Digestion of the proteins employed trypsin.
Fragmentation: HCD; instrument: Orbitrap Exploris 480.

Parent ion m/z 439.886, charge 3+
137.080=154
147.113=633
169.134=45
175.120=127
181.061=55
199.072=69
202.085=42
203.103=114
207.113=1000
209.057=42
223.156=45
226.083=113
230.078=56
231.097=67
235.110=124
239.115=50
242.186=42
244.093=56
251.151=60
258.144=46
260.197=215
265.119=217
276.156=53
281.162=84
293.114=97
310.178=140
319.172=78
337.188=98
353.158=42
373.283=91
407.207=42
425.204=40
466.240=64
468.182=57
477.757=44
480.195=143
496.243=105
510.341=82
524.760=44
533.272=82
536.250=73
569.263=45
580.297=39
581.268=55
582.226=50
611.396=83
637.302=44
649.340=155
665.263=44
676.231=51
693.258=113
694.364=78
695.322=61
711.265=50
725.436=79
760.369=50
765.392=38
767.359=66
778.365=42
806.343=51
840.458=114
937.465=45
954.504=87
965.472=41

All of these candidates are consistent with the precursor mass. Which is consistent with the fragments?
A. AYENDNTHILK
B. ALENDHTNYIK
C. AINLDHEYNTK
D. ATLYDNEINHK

A

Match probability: 99%
What each peak is:
147.113	y1
202.085	internal ND-CO
207.113	a2
223.156	internal HI-CO
226.083	internal EN-H2O
230.078	internal ND
235.110	b2
239.115	internal TH
242.186	y2-H2O
244.093	internal EN
251.151	internal HI
260.197	y2
265.119	internal YE-CO
293.114	internal YE
353.158	internal NTH
373.283	y3
466.240	internal NTHI
468.182	internal DNTH
477.757	y8^2
510.341	y4
533.272	y9-H2O^2
611.396	y5
725.436	y6
840.458	y7
937.465	y8-NH3
954.504	y8